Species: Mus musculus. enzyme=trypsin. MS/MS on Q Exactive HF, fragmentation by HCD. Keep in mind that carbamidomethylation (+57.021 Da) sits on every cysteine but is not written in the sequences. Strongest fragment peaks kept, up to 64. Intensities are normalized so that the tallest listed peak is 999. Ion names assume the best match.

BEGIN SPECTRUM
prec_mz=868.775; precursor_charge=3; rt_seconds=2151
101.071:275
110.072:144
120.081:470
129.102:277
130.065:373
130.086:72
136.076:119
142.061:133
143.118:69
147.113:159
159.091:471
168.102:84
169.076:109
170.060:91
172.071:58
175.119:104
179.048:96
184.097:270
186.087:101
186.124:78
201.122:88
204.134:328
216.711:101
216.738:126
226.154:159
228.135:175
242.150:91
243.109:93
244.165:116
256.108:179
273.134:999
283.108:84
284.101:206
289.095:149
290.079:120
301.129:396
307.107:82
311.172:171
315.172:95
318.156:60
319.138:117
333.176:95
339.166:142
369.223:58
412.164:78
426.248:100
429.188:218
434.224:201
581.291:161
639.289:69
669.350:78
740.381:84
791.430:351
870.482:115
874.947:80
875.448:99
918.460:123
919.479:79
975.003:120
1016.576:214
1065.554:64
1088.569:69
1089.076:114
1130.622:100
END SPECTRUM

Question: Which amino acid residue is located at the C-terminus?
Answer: Lysine, i.e. K.

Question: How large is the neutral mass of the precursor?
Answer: Taking the proton mass 1.00728 off the m/z and then multiplying by 3 gives 2603.303 Da.

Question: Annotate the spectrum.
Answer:
  101.071 immonium Q
  120.081 immonium F
  129.102 y1-H2O
  130.086 y1-NH3
  147.113 y1
  159.091 immonium W
  186.087 internal QG
  186.124 y2-H2O
  201.122 internal LS
  204.134 y2
  226.154 internal PK
  228.135 internal GGI
  243.109 internal QGG
  273.134 a2
  284.101 b2-NH3
  301.129 b2
  333.176 y3
  412.164 b3-NH3
  429.188 b3
  434.224 y4
  581.291 y5
  639.289 b6-NH3
  791.430 y7
  874.947 y15++
  875.448 y15++ M+1
  918.460 y16++
  975.003 y17++
  1016.576 y9
  1088.569 y20++
  1089.076 y20++ M+1
  1130.622 y10

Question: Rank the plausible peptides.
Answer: NWQGGILSGGFEK(+100.02)NPKPIFTEGK
ID confidence: firm, 99%
Runners-up: -

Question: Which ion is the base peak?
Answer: Assignment for m/z 273.134: a2, i.e. the first 2 residues (NW), charge 1+, minus CO.

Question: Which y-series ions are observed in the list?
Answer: y1, y2, y3, y4, y5, y7, y9, y10, y15, y16, y17 and y20.

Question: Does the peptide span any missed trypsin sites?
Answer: It has none.